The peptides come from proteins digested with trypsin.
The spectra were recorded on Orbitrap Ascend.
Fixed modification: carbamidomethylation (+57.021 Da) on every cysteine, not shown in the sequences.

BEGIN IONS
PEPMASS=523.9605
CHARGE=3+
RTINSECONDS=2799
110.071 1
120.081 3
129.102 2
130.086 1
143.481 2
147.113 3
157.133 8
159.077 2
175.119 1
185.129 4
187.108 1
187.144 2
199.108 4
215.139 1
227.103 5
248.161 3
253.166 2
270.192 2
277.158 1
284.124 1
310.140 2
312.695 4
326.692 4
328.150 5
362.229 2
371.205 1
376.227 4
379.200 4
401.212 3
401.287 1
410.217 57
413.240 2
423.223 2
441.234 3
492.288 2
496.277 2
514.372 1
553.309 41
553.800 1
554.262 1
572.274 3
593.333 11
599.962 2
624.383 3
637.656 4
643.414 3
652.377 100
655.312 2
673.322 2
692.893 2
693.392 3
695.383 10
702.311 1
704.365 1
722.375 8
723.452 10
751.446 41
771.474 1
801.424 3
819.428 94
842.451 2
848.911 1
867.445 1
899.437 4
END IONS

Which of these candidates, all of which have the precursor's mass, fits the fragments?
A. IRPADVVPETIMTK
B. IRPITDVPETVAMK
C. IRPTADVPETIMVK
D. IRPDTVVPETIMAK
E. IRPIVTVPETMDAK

A, which is IRPADVVPETIMTK. Matches (b and y ions) = 15 for A, 2 for B, 2 for C, 2 for D and 2 for E.

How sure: confident
Assignments: 129.102 y1-H2O, 130.086 y1-NH3, 147.113 y1, 175.119 b3-H2O(2+), 187.144 int. TI-CO, 199.108 int. PE-CO, 215.139 int. TI, 227.103 int. PE, 248.161 y2, 253.166 b2-NH3, 270.192 b2, 277.158 b5(2+), 284.124 int. PAD, 310.140 int. PET-H2O, 326.692 b6(2+), 328.150 int. PET, 376.227 b7(2+), 379.200 y3, 401.212 y7-H2O(2+), 410.217 y7(2+), 441.234 int. PETI, 492.288 y4, 553.309 b5, 572.274 int. PETIM, 593.333 y5, 624.383 a6, 652.377 b6, 673.322 int. PETIMT, 704.365 y6-H2O, 722.375 y6, 723.452 a7, 751.446 b7, 801.424 y7-H2O, 819.428 y7